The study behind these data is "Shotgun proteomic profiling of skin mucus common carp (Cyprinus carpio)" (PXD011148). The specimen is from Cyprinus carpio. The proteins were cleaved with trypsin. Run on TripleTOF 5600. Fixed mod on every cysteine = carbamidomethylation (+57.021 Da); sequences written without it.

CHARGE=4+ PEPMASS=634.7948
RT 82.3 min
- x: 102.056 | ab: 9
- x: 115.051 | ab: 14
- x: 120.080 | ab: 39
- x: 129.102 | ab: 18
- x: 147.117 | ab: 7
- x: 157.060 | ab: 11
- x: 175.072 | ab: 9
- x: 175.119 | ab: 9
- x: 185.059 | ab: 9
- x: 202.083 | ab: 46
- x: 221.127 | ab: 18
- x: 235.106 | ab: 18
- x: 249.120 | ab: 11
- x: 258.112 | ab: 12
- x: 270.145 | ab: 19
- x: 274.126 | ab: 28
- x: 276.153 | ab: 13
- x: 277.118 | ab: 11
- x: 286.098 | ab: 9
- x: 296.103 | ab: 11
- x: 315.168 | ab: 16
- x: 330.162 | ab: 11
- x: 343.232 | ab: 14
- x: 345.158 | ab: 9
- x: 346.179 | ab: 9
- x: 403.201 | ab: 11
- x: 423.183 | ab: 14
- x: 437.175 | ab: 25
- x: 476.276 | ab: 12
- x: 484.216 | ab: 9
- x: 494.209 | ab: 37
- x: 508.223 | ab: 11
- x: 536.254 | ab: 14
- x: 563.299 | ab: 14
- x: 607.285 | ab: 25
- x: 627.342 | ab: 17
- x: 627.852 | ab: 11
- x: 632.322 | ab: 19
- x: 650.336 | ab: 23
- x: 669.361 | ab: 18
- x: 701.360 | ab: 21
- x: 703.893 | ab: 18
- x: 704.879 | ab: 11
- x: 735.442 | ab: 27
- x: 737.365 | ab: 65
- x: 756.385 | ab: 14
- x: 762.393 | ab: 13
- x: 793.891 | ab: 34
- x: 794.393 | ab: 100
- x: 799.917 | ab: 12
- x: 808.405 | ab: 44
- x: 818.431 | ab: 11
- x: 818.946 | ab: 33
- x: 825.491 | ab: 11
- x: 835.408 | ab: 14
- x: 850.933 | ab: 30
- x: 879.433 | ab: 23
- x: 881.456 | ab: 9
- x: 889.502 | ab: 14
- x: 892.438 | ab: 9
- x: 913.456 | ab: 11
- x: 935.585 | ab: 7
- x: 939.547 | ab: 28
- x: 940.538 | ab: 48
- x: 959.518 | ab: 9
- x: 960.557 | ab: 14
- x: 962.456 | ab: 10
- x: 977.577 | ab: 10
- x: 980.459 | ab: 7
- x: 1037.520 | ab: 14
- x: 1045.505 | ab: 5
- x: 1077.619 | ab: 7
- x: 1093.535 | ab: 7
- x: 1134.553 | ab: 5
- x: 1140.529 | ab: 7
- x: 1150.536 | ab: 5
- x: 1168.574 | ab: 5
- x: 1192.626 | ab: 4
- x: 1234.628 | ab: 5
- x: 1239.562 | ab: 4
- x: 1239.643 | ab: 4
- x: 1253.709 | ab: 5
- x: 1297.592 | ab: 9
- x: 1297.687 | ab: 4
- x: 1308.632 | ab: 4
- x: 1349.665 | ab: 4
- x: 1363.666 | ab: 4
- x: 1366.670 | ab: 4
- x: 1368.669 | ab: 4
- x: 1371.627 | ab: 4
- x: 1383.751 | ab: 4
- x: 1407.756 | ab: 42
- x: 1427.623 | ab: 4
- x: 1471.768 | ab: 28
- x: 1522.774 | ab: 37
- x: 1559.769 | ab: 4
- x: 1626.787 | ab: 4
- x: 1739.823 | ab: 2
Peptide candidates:
1. LCYVALDFEQEMGTAASSSSLEK | 98%
Elemental formula: C108H170N26O40S2 | Theoretical neutral mass: 2535.1509 Da | Precursor mass error: -0.3 ppm | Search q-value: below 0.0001 | Observed mass: 2535.150 Da
Identified fragments:
- y2, 276.153
- y4, 476.276
- y5, 563.299
- y6, 650.336
- y7, 737.365
- y8, 808.405
- y9, 879.433
- y11, 1037.520
- y12, 1168.574
- y13, 1297.592
- b2, 274.126
- b4, 536.254
- b5, 607.285
- b7, 835.408
- b10, 1239.562
- y1-H2O, 129.102
- y6-H2O, 632.322
- y12-H2O, 1150.536
- internal CYVA, 494.209
- immonium E, 102.056
- immonium F, 120.080